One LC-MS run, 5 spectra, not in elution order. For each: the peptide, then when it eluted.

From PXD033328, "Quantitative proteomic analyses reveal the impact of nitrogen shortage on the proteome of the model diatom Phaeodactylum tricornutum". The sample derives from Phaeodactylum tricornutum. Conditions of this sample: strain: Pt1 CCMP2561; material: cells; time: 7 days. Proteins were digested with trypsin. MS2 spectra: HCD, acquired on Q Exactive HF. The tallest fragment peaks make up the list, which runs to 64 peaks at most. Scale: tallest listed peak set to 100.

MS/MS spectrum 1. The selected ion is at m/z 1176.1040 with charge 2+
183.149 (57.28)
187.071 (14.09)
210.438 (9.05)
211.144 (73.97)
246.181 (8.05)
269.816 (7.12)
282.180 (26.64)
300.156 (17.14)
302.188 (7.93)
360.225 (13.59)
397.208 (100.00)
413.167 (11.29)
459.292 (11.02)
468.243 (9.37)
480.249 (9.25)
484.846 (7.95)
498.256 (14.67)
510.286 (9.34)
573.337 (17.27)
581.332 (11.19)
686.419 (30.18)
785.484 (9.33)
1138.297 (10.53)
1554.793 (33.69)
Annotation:
| m/z | ion |
|---|---|
| 246.181 | y2 |
| 360.225 | y3 |
| 459.292 | y4 |
| 573.337 | y5 |
| 686.419 | y6 |
| 785.484 | y7 |
| 1554.793 | y14 |
| 187.071 | b2 |
| 300.156 | b3 |
| 397.208 | b4 |
| 510.286 | b5 |
| 581.332 | b6 |
| 183.149 | LP-CO internal |
| 211.144 | LP internal |
| 282.180 | PLA internal |
| 413.167 | PDEA internal |
| 498.256 | PLADT internal |
Top hit: GELPLADTPDEAIEDVLNVNVK
Posterior probability: 99%
Lower-ranked matches: none in contention
Elution time: 117.5 minutes

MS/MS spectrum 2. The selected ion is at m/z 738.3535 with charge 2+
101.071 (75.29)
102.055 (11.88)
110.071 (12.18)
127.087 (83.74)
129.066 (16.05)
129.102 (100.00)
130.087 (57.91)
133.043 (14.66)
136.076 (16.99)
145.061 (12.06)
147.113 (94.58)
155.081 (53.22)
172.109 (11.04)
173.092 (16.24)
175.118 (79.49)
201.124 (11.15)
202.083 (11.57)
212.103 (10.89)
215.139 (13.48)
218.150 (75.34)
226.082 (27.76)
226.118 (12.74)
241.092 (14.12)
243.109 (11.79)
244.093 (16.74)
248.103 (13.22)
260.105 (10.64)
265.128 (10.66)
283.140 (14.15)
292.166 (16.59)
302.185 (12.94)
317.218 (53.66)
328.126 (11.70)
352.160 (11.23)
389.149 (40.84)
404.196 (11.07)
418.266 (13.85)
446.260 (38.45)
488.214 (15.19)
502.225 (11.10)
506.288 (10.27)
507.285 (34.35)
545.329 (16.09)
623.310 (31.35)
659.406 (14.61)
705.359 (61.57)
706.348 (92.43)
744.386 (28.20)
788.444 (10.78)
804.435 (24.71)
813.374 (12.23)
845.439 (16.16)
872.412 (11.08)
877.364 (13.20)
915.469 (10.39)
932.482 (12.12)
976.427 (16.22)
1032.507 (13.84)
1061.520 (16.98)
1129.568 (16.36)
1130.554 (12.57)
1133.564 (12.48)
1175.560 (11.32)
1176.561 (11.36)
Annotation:
| m/z | ion |
|---|---|
| 147.113 | y1 |
| 218.150 | y2 |
| 317.218 | y3 |
| 446.260 | y4 |
| 545.329 | y5 |
| 705.359 | y6 |
| 804.435 | y7 |
| 932.482 | y8 |
| 155.081 | b2 |
| 283.140 | b3 |
| 129.102 | y1-H2O |
| 130.087 | y1-NH3 |
| 201.124 | y2-NH3 |
| 1061.520 | y9-H2O |
| 1129.568 | y10-CH4SO |
| 1175.560 | y10-H2O |
| 265.128 | b3-H2O |
| 127.087 | a2 |
| 706.348 | p-CH4SO 2+ |
| 389.149 | C[Carbamidomethyl]VE internal |
| 488.214 | VC[Carbamidomethyl]VE internal |
| 101.071 | Q immonium |
| 102.055 | E immonium |
| 133.043 | C(cam) immonium |
| 1176.561 | y10-H2O M+1 |
Top hit: GPQNM[Oxidation]QVC[Carbamidomethyl]VEVAK
Posterior probability: 99%
Lower-ranked matches: none in contention
Elution time: 21.0 minutes

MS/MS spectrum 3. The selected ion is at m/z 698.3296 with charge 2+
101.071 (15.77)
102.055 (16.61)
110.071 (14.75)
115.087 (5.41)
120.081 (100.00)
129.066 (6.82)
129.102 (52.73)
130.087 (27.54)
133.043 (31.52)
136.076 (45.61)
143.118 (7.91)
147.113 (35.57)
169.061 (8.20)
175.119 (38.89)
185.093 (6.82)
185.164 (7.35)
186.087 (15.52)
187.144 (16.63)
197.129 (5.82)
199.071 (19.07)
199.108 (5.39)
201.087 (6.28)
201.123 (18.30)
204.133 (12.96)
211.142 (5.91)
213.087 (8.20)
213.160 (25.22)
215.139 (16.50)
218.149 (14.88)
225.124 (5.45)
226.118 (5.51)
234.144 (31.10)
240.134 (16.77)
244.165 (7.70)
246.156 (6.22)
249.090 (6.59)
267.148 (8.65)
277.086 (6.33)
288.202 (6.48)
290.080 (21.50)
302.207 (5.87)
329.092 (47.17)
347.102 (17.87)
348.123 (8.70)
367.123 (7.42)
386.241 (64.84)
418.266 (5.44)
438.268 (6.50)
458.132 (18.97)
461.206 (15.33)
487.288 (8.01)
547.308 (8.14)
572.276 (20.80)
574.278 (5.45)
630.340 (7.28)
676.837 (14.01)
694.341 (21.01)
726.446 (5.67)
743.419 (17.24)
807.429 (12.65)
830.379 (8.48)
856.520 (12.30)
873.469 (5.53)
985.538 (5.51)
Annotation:
| m/z | ion |
|---|---|
| 147.113 | y1 |
| 234.144 | y2 |
| 418.266 | y4 |
| 547.308 | y5 |
| 694.341 | y6 |
| 807.429 | y7 |
| 347.102 | b3 |
| 129.102 | y1-H2O |
| 130.087 | y1-NH3 |
| 856.520 | y8-CH4SO |
| 169.061 | b2-H2O |
| 329.092 | b3-H2O |
| 458.132 | b4-H2O |
| 102.055 | a1 |
| 348.123 | M[Oxidation]EA internal |
| 461.206 | IM[Oxidation]EA internal |
| 133.043 | C(cam) immonium |
Top hit: EGC[Carbamidomethyl]ELIM[Oxidation]EAISK
Posterior probability: 99%
Lower-ranked matches: none in contention
Elution time: 55.3 minutes

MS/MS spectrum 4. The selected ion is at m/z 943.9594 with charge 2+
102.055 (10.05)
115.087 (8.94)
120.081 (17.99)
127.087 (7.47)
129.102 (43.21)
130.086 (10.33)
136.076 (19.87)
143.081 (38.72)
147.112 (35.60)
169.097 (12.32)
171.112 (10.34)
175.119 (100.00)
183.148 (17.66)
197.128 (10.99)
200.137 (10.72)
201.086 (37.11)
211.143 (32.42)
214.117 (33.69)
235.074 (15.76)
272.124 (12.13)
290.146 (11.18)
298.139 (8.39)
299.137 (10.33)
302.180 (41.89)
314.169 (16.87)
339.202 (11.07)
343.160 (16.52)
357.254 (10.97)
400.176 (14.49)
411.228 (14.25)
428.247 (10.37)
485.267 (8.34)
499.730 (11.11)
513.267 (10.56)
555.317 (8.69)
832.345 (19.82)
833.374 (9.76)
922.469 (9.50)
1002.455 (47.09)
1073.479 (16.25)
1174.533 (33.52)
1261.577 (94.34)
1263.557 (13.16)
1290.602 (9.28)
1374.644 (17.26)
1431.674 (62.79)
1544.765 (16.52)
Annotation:
| m/z | ion |
|---|---|
| 175.119 | y1 |
| 290.146 | y2 |
| 832.345 | y6 |
| 1002.455 | y8 |
| 1073.479 | y9 |
| 1174.533 | y10 |
| 1261.577 | y11 |
| 1374.644 | y12 |
| 1431.674 | y13 |
| 1544.765 | y14 |
| 143.081 | b2 |
| 214.117 | b3 |
| 343.160 | b4 |
| 513.267 | b6 |
| 115.087 | a2 |
| 171.112 | LG internal |
| 201.086 | AE internal |
| 272.124 | AAE internal |
| 314.169 | AEL internal |
| 102.055 | E immonium |
| 136.076 | Y immonium |
Top hit: AAAELGISTAGIYSYEDR
Posterior probability: 99%
Lower-ranked matches: none in contention
Elution time: 69.5 minutes

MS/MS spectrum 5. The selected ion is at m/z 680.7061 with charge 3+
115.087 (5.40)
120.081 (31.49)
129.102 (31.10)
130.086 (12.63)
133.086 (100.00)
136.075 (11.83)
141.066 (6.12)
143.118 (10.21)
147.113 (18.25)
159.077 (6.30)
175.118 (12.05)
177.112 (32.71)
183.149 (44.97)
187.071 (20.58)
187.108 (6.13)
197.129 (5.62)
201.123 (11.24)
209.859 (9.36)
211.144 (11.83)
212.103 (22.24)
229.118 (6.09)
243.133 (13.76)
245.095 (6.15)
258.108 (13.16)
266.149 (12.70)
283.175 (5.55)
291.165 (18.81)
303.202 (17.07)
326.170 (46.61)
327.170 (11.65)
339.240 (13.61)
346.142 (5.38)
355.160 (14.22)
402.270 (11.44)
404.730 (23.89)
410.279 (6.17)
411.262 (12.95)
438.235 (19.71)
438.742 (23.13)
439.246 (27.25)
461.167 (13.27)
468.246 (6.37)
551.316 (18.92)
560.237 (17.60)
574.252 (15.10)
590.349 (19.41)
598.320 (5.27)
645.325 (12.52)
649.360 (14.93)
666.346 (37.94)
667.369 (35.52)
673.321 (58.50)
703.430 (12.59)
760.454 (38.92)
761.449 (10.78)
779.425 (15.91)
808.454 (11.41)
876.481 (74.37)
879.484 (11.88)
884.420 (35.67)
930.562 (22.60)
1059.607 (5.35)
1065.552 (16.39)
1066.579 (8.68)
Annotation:
| m/z | ion |
|---|---|
| 147.113 | y1 |
| 291.165 | y3 |
| 438.235 | y4 |
| 551.316 | y5 |
| 666.346 | y6 |
| 779.425 | y7 |
| 876.481 | y8 |
| 438.742 | y8 2+ |
| 187.071 | b2 |
| 258.108 | b3 |
| 355.160 | b4 |
| 468.246 | b5 |
| 667.369 | b7 |
| 1065.552 | b11 |
| 129.102 | y1-H2O |
| 130.086 | y1-NH3 |
| 187.108 | y2-NH3 |
| 649.360 | b7-H2O |
| 159.077 | a2 |
| 326.170 | PID internal |
| 339.240 | PIK internal |
| 120.081 | F immonium |
Top hit: ADAPIKAPVSDVPIDLFSGK
Posterior probability: 99%
Lower-ranked matches: none in contention
Another precursor seems to contribute: VPM[Oxidation]TDIPNVEGLGLSTVGVK, charge 3, m/z 681.37; its peaks: b2 197.129, y3 303.202, y4 402.270, b5 560.237, y6 590.349, b6 673.321, y7 703.430, y8 760.454, b8 884.420, y10 930.562, y11 1059.607
Elution time: 88.3 minutes